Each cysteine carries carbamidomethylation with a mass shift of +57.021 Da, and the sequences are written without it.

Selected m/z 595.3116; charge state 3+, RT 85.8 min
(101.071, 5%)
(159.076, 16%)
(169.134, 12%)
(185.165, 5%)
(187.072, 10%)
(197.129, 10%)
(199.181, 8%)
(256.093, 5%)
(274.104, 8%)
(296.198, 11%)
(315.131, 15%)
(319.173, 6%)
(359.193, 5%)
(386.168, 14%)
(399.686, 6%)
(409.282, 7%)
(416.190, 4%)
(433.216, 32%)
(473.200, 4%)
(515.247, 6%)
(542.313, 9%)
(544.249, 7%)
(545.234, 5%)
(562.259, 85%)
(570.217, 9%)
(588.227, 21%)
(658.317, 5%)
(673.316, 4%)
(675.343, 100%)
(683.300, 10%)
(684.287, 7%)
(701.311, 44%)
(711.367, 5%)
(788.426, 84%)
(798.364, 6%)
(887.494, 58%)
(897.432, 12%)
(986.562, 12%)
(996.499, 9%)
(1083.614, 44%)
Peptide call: DAQASDIPVVLIENSGR
Confidence: 99%
Formula: C75H126N22O28
Calculated mass: 1782.9112 Da
Bond coverage: 13 of 16
Protein's organism: Pisum sativum
Observed mass: 1782.913 Da
Residues whose order the peaks leave open: D1-A2, S15-R17
Peak labels:
* 675.343 = y6
* 562.259 = y5
* 788.426 = y7
* 887.494 = y8
* 701.311 = b7
* 1083.614 = y10
* 433.216 = y4
* 588.227 = b6
* 159.076 = a2
* 315.131 = b3
* 386.168 = b4
* 897.432 = b9
* 169.134 = int(PV-CO)
* 986.562 = y9
* 296.198 = int(PVV)
* 187.072 = b2
* 683.300 = b7-H2O
* 197.129 = int(PV)
* 996.499 = b10
* 542.313 = y10(2+)
* 570.217 = b6-H2O
* 274.104 = int(ASD)
* 544.249 = y5-H2O
* 684.287 = b7-NH3
* 409.282 = int(IPVV)
* 798.364 = b8
* 319.173 = y3
* 545.234 = y5-NH3
* 256.093 = int(ASD-H2O)
* 658.317 = y6-NH3
* 101.071 = immonium Q
* 673.316 = a7
* 473.200 = b5
* 416.190 = y4-NH3

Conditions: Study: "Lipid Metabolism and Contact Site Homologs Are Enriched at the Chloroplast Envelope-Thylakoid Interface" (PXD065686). This one is from Lathyrus oleraceus. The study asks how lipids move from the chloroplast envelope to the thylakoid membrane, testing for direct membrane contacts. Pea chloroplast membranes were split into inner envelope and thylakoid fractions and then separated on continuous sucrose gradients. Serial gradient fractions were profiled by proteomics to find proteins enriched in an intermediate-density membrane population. Experimental condition: material: chloroplast membrane fraction; extract: sucrose gradient membrane fraction, in-gel tryptic digest. Protein cleavage by trypsin. The data come from Orbitrap Eclipse.